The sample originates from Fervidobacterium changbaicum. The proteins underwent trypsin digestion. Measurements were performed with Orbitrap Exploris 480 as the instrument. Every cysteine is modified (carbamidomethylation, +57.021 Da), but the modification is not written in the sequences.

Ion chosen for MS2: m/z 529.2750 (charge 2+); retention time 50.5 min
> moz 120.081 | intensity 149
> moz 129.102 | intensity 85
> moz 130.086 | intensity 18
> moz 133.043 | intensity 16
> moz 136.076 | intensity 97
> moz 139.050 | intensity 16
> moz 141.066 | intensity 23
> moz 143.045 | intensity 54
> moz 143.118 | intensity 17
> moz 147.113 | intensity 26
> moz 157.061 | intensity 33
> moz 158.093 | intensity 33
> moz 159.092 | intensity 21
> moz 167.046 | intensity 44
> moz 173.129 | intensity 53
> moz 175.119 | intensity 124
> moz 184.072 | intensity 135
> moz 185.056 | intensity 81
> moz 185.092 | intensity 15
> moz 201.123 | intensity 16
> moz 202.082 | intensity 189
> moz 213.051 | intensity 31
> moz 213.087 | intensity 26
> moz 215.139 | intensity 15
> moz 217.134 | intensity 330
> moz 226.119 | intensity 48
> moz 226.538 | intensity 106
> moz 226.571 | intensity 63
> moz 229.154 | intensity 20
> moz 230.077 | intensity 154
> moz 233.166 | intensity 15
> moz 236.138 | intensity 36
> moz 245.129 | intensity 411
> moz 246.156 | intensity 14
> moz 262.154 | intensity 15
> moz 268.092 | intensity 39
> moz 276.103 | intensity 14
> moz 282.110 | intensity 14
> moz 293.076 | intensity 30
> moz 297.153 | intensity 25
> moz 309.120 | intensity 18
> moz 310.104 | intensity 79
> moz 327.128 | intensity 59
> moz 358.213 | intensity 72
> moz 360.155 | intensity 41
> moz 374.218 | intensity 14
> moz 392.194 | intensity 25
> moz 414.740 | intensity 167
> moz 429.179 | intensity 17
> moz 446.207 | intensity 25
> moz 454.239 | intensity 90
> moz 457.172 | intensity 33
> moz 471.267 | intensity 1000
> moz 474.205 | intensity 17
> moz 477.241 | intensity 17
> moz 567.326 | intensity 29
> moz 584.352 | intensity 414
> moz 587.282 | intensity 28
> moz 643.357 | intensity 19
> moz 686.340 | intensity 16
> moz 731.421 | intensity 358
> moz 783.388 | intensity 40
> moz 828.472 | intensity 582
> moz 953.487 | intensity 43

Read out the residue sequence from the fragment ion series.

The precursor at m/z 529.2750, charge 2+, has a neutral mass of 1056.535 Da.

Take water plus a proton (19.018) as the start and read the y series from the C-terminus:
y1 175.119: +156.101 = R
y2 246.156: +71.037 = A
y3 374.218: +128.062 = Q
y4 471.267: +97.049 = P
y5 584.352: +113.085 = L/I
y6 731.421: +147.069 = F
y7 828.472: +97.051 = P
Final y -> MH+: 229.07 = a gap (could be D + N, in either order)

Reading the b ions from the N-terminus, with a proton (1.007) as the start:
b2 230.077: +229.070 = a gap (could be D + N, in either order)
b3 327.128: +97.051 = P
b5 587.282: +260.154 = a gap (could be F + L/I, in either order)

The steps fix <gap 229.070>PFLPQAR, where a mass stands for residues that they leave open. L = Leu or Ile.

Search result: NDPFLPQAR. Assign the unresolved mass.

ND accounts for the 229.070 gap (calc. 229.070).
The peptide's calculated mass is 1056.535 Da.

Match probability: 99%
What each peak is:
m/z 471.267: y_4+
m/z 828.472: y_7+
m/z 584.352: y_5+
m/z 245.129: int. PF
m/z 731.421: y_6+
m/z 217.134: int. PF-CO
m/z 202.082: a_2+
m/z 414.740: y_7++
m/z 230.077: b_2+
m/z 120.081: immonium F
m/z 175.119: y_1+
m/z 454.239: y_4-NH3+
m/z 310.104: b_3-NH3+
m/z 358.213: int. PFL
m/z 327.128: b_3+
m/z 226.119: int. PQ
m/z 360.155: int. DPF
m/z 236.138: y_4++
m/z 158.093: y_1-NH3+
m/z 457.172: b_4-NH3+
m/z 213.051: b_2-NH3+
m/z 567.326: y_5-NH3+
m/z 587.282: b_5+
m/z 213.087: int. DP
m/z 297.153: int. PQA
m/z 309.120: b_3-H2O+
m/z 185.092: int. DP-CO
m/z 246.156: y_2+
m/z 374.218: y_3+